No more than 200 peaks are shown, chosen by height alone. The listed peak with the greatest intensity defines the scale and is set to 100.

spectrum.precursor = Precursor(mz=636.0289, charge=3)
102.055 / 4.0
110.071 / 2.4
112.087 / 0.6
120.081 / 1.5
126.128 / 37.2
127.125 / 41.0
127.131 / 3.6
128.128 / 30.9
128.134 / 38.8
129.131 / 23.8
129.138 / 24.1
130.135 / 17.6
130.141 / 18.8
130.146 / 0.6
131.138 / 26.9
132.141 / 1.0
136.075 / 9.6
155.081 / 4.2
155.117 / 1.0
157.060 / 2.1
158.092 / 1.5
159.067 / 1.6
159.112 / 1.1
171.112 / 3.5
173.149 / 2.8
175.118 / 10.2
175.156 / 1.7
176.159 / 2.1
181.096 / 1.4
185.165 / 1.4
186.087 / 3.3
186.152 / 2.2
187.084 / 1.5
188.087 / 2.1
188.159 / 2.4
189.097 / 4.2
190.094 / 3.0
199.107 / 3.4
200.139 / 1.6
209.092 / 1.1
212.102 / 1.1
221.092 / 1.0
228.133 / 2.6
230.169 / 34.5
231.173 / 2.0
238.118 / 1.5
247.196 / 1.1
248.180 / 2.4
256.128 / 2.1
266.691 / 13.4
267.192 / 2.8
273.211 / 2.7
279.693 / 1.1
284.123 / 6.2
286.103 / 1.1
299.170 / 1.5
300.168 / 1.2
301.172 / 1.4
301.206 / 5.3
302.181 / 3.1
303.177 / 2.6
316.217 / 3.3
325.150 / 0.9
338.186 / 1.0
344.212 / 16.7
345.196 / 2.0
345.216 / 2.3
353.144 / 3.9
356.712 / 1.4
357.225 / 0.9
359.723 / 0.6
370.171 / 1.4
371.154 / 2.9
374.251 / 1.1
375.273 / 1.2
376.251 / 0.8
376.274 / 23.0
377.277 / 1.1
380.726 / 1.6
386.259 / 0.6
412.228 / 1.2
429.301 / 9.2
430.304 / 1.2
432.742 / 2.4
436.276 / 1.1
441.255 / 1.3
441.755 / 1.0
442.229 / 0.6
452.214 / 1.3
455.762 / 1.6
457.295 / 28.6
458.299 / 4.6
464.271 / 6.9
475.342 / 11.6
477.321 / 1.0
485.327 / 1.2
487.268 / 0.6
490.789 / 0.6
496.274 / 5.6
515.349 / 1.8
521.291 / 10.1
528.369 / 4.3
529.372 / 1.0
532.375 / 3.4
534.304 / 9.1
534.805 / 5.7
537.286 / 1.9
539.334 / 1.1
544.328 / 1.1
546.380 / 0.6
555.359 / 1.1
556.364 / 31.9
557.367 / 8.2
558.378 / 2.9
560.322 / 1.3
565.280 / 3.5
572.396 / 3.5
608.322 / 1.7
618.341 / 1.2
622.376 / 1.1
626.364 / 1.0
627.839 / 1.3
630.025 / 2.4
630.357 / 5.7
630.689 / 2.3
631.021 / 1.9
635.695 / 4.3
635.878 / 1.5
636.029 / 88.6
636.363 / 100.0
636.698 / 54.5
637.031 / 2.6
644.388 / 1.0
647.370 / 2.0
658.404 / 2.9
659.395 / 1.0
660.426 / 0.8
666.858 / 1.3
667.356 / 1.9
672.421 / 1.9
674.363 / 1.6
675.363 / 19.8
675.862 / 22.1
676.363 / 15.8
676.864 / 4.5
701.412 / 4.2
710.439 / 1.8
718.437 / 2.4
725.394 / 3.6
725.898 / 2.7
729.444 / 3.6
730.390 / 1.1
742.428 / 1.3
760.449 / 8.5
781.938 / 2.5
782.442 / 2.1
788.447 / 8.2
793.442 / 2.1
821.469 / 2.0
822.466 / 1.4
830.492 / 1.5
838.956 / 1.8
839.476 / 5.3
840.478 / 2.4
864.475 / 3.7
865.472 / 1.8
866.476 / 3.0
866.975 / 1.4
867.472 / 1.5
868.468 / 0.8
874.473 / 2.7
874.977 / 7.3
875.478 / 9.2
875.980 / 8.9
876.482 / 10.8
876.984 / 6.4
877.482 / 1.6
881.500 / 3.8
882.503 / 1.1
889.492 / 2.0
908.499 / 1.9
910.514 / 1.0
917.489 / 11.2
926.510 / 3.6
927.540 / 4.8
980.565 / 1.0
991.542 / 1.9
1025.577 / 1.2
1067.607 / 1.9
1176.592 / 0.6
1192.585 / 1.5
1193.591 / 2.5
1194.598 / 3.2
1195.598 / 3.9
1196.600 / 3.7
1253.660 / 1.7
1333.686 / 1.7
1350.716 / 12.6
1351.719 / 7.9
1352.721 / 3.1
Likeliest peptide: [TMT6plex]-NLVPGESVYGEK[TMT6plex]R (0.99)
Monoisotopic mass: 1905.0726 Da | Bond coverage: 11 of 12 | From protein: rRNA 2'-O-methyltransferase fibrillarin (Fbl, P35550) | Location: 116-128 | Taxon: Mus musculus | Observed mass: 1905.065 Da
Explained peaks:
y1	175.118
y2	532.375
y2^2	266.691
y4	718.437
y4^2	359.723
y5	881.500
y5^2	441.255
y6	980.565
y6^2	490.789
y7	1067.607
y7^2	534.304
y9	1253.660
y10	1350.716
y10^2	675.862
y11^2	725.394
y12^2	781.938
b1	344.212
b2	457.295
b3	556.364
b5	710.439
b6	839.476
b7	926.510
b8	1025.577
b12^2	866.476
y1-NH3	158.092
y2-NH3	515.349
y3-NH3	644.388
y4-NH3	701.412
y5-NH3	864.475
y5-NH3^2	432.742
y10-NH3	1333.686
y10-H2O^2	666.858
b3-NH3	539.334
b6-H2O	821.469
b7-H2O	908.499
a1	316.217
a2	429.301
a3	528.369
precursor-H2O^3	630.025
precursor-NH3^3	630.357
precursor^3	636.029
int(PG)	155.081
int(YG)	221.092
int(PGE)	284.123
int(PGES)	371.154
int(GEK[TMT6plex])	544.328
immonium E	102.055
immonium R-NH3	112.087
immonium Y	136.075
tag ion	230.169
tag reporter	126.128
tag reporter	127.125
tag reporter	127.131
tag reporter	128.128
tag reporter	128.134
tag reporter	129.131
tag reporter	129.138
tag reporter	130.135
tag reporter	130.141
tag reporter	130.146
tag reporter	131.138
tag reporter 13C	132.141
tag ion 13C	231.173
y2^2 13C	267.192
b1 13C	345.216
a2 13C	430.304
y5^2 13C	441.755
b2 13C	458.299
a3 13C	529.372
y7^2 13C	534.805
b3 13C	557.367
precursor-NH3^3 13C	630.689
precursor-NH3^3 13C2	631.021
precursor^3 13C	636.363
precursor^3 13C2	636.698
precursor^3 13C3	637.031
y10-H2O^2 13C	667.356
y10^2 13C	676.363
y10^2 13C2	676.864
y11^2 13C	725.898
y12^2 13C	782.442
b6-H2O 13C	822.466
b6 13C	840.478
y5-NH3 13C	865.472
b12^2 13C	866.975
b12^2 13C2	867.472
y5 13C	882.503
y10 13C	1351.719
y10 13C2	1352.721

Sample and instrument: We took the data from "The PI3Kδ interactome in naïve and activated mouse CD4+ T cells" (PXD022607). The sample analysed here came from Mus musculus. Experimental condition: material: CD4+ T cell blasts; extract: streptavidin affinity purification; mixed: p110δ-AviTag vs control pull-down, unstimulated vs TCR-stimulated. enzyme=trypsin. The instrument in this experiment was Q Exactive Plus; ions were fragmented by HCD.